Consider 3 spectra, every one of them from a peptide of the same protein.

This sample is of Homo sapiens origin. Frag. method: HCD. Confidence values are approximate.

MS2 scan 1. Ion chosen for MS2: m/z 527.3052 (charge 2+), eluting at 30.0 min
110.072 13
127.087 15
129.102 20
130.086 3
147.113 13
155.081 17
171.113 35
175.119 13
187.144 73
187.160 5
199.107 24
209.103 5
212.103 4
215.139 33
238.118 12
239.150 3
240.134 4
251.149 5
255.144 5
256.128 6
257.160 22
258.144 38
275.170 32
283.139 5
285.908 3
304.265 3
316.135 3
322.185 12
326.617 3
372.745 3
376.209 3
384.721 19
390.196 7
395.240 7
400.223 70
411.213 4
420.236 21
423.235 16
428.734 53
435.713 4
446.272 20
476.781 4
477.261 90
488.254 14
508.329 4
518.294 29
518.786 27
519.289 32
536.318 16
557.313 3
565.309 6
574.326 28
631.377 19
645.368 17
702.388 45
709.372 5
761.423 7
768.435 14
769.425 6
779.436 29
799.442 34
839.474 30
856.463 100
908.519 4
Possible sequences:
1. TLAHIKDQK - very high
Identified fragments: 147.113 y1 | 275.170 y2 | 390.196 y3 | 518.294 y4 | 631.377 y5 | 768.435 y6 | 384.721 y6 2+ | 839.474 y7 | 420.236 y7 2+ | 476.781 y8 2+ | 215.139 b2 | 423.235 b4 | 536.318 b5 | 779.436 b7 | 129.102 y1-H2O | 130.086 y1-NH3 | 257.160 y2-H2O | 258.144 y2-NH3 | 376.209 y6-NH3 2+ | 761.423 b7-H2O | 187.144 a2 | 395.240 a4 | 518.786 precursor-NH3 2+ | 322.185 int. LAH | 110.072 Imm-H | 519.289 precursor-NH3 2+ 13C

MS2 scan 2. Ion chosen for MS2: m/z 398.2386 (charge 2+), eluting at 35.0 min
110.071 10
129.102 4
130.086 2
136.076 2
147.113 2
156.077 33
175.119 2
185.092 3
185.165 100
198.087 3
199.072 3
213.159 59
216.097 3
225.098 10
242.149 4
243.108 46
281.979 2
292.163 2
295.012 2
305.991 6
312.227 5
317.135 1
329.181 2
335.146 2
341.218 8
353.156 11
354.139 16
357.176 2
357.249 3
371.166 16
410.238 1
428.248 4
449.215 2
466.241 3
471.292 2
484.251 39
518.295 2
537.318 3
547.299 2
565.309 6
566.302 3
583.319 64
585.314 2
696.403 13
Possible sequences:
1. VLVLQSH - very high
Identified fragments: 156.077 y1 | 243.108 y2 | 371.166 y3 | 484.251 y4 | 583.319 y5 | 292.163 y5 2+ | 696.403 y6 | 213.159 b2 | 312.227 b3 | 225.098 y2-H2O | 353.156 y3-H2O | 354.139 y3-NH3 | 466.241 y4-H2O | 565.309 y5-H2O | 185.165 a2 | 198.087 int. QS-H2O | 216.097 int. QS | 242.149 int. LQ | 329.181 int. LQS | 341.218 int. VLQ | 428.248 int. VLQS | 110.071 Imm-H

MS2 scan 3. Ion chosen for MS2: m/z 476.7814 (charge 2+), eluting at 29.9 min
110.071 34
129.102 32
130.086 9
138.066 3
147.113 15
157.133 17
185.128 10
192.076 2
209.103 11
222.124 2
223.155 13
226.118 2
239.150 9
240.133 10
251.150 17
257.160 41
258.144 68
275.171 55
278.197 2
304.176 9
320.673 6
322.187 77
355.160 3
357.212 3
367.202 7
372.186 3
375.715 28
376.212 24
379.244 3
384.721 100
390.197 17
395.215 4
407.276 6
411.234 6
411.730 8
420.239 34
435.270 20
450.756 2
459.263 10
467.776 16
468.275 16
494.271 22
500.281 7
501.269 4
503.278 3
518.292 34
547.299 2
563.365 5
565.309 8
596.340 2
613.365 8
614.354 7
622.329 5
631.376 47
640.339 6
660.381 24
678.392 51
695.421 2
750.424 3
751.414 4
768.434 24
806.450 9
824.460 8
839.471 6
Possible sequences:
1. LAHIKDQK - very high
Identified fragments: 147.113 y1 | 275.171 y2 | 390.197 y3 | 518.292 y4 | 631.376 y5 | 768.434 y6 | 384.721 y6 2+ | 839.471 y7 | 420.239 y7 2+ | 185.128 b2 | 322.187 b3 | 435.270 b4 | 563.365 b5 | 678.392 b6 | 806.450 b7 | 129.102 y1-H2O | 130.086 y1-NH3 | 257.160 y2-H2O | 258.144 y2-NH3 | 372.186 y3-H2O | 500.281 y4-H2O | 501.269 y4-NH3 | 613.365 y5-H2O | 614.354 y5-NH3 | 750.424 y6-H2O | 751.414 y6-NH3 | 375.715 y6-H2O 2+ | 376.212 y6-NH3 2+ | 411.234 y7-H2O 2+ | 411.730 y7-NH3 2+ | 304.176 b3-H2O | 660.381 b6-H2O | 395.215 b7-NH3 2+ | 157.133 a2 | 407.276 a4 | 467.776 precursor-H2O 2+ | 209.103 int. AH | 223.155 int. HI-CO | 251.150 int. HI | 357.212 int. IKD | 379.244 int. HIK | 494.271 int. HIKD | 110.071 Imm-H | 468.275 precursor-H2O 2+ 13C

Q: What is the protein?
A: MHC class I polypeptide-related sequence A (MICA, Q29983).

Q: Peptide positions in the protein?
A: TLAHIKDQK (99-107), LAHIKDQK (100-107), VLVLQSH (300-306).

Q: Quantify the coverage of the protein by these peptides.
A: Residues covered: 16; residues in the protein: 383; coverage: 4%.